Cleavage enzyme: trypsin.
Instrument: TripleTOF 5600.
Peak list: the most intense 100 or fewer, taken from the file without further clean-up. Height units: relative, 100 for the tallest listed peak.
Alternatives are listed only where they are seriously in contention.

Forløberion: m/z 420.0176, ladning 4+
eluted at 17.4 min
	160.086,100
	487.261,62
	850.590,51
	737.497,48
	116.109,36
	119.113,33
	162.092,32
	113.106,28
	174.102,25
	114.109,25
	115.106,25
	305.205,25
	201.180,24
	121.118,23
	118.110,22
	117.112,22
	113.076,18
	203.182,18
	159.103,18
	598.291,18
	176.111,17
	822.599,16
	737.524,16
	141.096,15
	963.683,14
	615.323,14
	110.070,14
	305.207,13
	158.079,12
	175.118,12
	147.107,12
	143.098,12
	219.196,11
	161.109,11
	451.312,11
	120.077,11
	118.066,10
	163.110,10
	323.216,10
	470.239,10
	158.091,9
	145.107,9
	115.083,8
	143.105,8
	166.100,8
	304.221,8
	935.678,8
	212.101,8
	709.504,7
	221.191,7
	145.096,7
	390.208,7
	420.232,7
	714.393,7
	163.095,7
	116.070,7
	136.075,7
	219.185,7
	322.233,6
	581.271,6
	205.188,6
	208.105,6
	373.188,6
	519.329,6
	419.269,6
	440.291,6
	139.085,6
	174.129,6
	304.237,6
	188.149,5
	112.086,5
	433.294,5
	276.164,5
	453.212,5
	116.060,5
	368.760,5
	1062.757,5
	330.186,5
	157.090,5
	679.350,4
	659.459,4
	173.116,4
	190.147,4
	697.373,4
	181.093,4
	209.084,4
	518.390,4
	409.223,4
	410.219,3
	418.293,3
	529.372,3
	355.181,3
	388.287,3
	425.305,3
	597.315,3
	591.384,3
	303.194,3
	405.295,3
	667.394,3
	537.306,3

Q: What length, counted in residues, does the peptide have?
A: Length: 9 residues.

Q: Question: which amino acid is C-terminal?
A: R, that is, arginine.

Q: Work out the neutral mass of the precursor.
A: It comes to 1676.041 Da, via (m/z − 1.00728) × 4.

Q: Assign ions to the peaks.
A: 175.118 (y1 +R), 276.164 (y2 +T), 390.208 (y3 +N), 487.261 (y4 +P), 615.323 (y5 +Q), 714.393 (y6 +V), 737.524 (b1 +[iTRAQ8plex]-K[iTRAQ8plex]), 850.590 (b2 +L), 963.683 (b3 +I), 1062.757 (b4 +V), 158.091 (y1-NH3), 373.188 (y3-NH3), 470.239 (y4-NH3), 597.315 (y5-H2O), 598.291 (y5-NH3), 697.373 (y6-NH3), 709.504 (a1), 822.599 (a2), 935.678 (a3), 112.086 (immonium R-NH3), 113.106 (reporter ion), 114.109 (reporter ion), 115.106 (reporter ion), 116.109 (reporter ion), 117.112 (reporter ion), 118.110 (reporter ion), 119.113 (reporter ion), 121.118 (reporter ion)

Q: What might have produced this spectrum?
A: [iTRAQ8plex]-K[iTRAQ8plex]LIVQPNTR
Probability: 99%

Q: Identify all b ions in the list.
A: b1, b2, b3 and b4.

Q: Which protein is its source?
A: Dipeptidyl peptidase 3 (Dpp3, Q99KK7), residues 670 to 678.

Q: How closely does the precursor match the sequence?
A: Theoretical m/z 420.0212; mass error -8.7 ppm.

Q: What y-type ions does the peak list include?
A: y1, y2, y3, y4, y5 and y6.